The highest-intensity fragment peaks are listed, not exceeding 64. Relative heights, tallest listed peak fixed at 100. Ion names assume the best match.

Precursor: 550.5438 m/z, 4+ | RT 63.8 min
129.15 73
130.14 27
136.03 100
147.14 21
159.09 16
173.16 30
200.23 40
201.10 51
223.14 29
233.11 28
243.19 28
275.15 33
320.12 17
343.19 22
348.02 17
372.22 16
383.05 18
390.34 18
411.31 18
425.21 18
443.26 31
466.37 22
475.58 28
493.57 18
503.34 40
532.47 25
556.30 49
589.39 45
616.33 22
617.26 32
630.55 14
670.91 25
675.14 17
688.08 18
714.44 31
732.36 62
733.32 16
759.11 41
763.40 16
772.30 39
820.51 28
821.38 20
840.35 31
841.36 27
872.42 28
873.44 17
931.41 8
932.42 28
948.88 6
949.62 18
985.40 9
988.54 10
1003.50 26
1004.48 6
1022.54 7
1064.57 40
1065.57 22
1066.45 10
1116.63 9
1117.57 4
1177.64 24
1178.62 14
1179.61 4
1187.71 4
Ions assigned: 147.14 = y1; 275.15 = y2; 390.34 = y3; 503.34 = y4; 616.33 = y5; 763.40 = y6; 820.51 = y7; 949.62 = y8; 1064.57 = y9; 1177.64 = y10; 589.39 = y10^2+; 670.91 = y11^2+; 714.44 = y12^2+; 443.26 = b5; 556.30 = b6; 1022.54 = b10; 129.15 = y1-H2O; 372.22 = y3-H2O; 931.41 = y8-H2O; 425.21 = b5-H2O; 772.30 = y13^2+ or b8; 136.03 = imm. Y; 1065.57 = y9 isotope; 1178.62 = y10 isotope
Peptide matches:
1. KLGGSLTDSYLDEGFLLDKK (prob. 0.99)
Mods: none | Calculated monoisotopic mass: 2198.1471 Da | Bond coverage: 14 of 19 | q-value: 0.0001 | Source protein: T-complex protein 1 subunit beta (cct2.S, Q8AVB7) | Species: Xenopus laevis

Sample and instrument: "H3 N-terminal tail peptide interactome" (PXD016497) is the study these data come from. This one is from Xenopus laevis. Conditions of this sample: material: egg extract; extract: biotinylated H3.3 N-terminal tail peptide pull-down, streptavidin beads. The peptides result from digestion with trypsin. The spectra come from Orbitrap Fusion, and fragmentation was by HCD. Low-resolution MS/MS; allow 0.5 m/z on fragment masses.